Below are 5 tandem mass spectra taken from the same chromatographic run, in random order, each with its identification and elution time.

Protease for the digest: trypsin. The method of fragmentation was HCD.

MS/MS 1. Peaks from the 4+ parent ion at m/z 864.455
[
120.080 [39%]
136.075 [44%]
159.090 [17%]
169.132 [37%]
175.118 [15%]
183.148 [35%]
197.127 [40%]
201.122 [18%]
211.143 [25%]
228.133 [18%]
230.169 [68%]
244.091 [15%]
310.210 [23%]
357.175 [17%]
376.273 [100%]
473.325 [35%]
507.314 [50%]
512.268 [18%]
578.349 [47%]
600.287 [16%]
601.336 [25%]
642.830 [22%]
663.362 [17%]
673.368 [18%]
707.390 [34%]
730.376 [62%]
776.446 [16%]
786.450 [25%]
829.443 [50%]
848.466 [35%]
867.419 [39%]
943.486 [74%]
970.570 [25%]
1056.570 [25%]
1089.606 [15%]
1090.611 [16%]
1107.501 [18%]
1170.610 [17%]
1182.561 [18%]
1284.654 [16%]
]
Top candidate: (tmt)-ELEEVNLNNIQDIPIPVLSDLC(cam)EAMK(tmt), near certain, 99%
Annotation: 376.273 = y1, 507.314 = y2, 578.349 = y3, 707.390 = y4, 867.419 = y5, 1182.561 = y8, 601.336 = b3, 730.376 = b4, 829.443 = b5, 943.486 = b6, 1056.570 = b7, 1170.610 = b8, 1284.654 = b9, 169.132 = int. PV-CO, 183.148 = int. IP-CO, 197.127 = int. PV, 201.122 = int. LS, 211.143 = int. IP, 228.133 = int. NL, 244.091 = int. QD, 310.210 = int. IPV, 357.175 = int. IQD, 512.268 = int. PVLSD, 230.169 = whole tag
Elution time: 34.4 minutes

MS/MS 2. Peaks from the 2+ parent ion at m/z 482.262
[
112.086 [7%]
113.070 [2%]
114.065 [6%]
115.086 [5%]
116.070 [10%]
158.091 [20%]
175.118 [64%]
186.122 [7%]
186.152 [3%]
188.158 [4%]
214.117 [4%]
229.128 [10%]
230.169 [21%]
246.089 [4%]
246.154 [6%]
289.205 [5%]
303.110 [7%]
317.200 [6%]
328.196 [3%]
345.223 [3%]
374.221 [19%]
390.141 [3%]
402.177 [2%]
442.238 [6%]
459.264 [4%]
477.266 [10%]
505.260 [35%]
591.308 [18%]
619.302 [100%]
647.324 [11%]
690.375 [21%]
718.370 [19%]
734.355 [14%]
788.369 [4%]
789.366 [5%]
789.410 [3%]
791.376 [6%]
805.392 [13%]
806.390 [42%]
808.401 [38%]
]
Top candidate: (tmt)-SGMNVAR, near certain, 99%
Annotation: 175.118 = y1, 246.154 = y2, 345.223 = y3, 459.264 = y4, 647.324 = y6, 317.200 = b1, 374.221 = b2, 505.260 = b3, 619.302 = b4, 718.370 = b5, 789.410 = b6, 158.091 = y1-NH3, 229.128 = y2-NH3, 328.196 = y3-NH3, 442.238 = y4-NH3, 289.205 = a1, 477.266 = a3, 591.308 = a4, 690.375 = a5, 186.122 = int. NV-CO, 214.117 = int. NV, 246.089 = int. MN, 303.110 = int. GMN, 402.177 = int. GMNV, 112.086 = Imm-R-NH3, 230.169 = whole tag
Elution time: 8.6 minutes

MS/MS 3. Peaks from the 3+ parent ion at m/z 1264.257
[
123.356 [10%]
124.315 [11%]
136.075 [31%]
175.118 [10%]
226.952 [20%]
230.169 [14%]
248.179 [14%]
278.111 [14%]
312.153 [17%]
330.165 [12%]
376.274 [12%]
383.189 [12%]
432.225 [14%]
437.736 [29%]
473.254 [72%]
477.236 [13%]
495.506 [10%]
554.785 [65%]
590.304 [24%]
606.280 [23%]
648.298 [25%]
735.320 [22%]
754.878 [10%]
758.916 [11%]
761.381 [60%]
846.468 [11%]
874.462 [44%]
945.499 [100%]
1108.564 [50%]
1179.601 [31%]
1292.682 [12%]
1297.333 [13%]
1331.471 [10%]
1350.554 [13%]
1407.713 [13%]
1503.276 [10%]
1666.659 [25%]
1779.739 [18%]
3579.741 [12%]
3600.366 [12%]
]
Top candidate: (tmt)-SDSEIIAYALDTLYNIISNDEEEEVEENSTR, near certain, 99%
Annotation: 175.118 = y1, 477.236 = y4, 606.280 = y5, 735.320 = y6, 1350.554 = y11, 1666.659 = y14, 1779.739 = y15, 432.225 = b2, 648.298 = b4, 761.381 = b5, 874.462 = b6, 945.499 = b7, 1108.564 = b8, 1179.601 = b9, 1292.682 = b10, 1407.713 = b11, 846.468 = a6, 278.111 = int. YN, 312.153 = int. SEI-H2O, 330.165 = int. SEI, 136.075 = Imm-Y, 230.169 = whole tag
Elution time: 43.4 minutes

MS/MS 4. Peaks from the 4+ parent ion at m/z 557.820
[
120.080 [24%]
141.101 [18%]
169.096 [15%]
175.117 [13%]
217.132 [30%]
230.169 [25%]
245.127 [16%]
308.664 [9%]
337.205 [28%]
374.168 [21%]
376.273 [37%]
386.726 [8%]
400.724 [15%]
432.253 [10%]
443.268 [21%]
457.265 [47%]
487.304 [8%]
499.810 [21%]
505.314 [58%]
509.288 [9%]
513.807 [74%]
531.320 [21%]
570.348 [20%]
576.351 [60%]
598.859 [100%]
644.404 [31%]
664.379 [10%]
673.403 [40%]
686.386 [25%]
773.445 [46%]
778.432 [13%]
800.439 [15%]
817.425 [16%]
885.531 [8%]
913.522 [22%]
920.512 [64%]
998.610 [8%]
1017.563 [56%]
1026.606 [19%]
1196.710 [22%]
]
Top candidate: (tmt)-DRDLAILLGMLDPAEK(tmt), near certain, 99%
Annotation: 376.273 = y1, 505.314 = y2, 576.351 = y3, 673.403 = y4, 337.205 = y4²⁺, 308.664 = b3²⁺, 800.439 = b5, 400.724 = b5²⁺, 913.522 = b6, 457.265 = b6²⁺, 1026.606 = b7, 513.807 = b7²⁺, 570.348 = b8²⁺, 1196.710 = b9, 598.859 = b9²⁺, 664.379 = b10²⁺, 778.432 = b12²⁺, 487.304 = y2-H2O, 885.531 = a6, 998.610 = a7, 141.101 = int. PA-CO, 169.096 = int. PA, 230.169 = whole tag
Elution time: 30.8 minutes

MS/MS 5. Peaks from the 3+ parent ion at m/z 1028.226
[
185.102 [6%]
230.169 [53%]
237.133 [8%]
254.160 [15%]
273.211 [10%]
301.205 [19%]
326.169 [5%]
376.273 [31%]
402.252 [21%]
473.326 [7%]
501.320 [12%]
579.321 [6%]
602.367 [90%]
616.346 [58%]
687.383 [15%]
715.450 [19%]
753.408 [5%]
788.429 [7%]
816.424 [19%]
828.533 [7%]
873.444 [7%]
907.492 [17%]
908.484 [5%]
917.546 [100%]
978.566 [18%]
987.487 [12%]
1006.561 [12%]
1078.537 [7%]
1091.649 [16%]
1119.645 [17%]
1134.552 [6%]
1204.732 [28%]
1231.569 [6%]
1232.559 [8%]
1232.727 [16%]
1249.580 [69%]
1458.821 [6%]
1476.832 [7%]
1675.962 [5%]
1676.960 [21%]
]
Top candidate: (tmt)-ATVDAEGNFDPRPVETLNVIIPEK(tmt), near certain, 99%
Annotation: 376.273 = y1, 602.367 = y3, 715.450 = y4, 828.533 = y5, 917.546 = y14²⁺, 301.205 = b1, 402.252 = b2, 501.320 = b3, 616.346 = b4, 687.383 = b5, 816.424 = b6, 873.444 = b7, 987.487 = b8, 1134.552 = b9, 1249.580 = b10, 1078.537 = b18²⁺, 1231.569 = b10-H2O, 1232.559 = b10-NH3, 273.211 = a1, 473.326 = a3, 788.429 = a6, 254.160 = int. PR, 326.169 = int. PVE, 579.321 = int. PRPVE, 230.169 = whole tag
Elution time: 23.2 minutes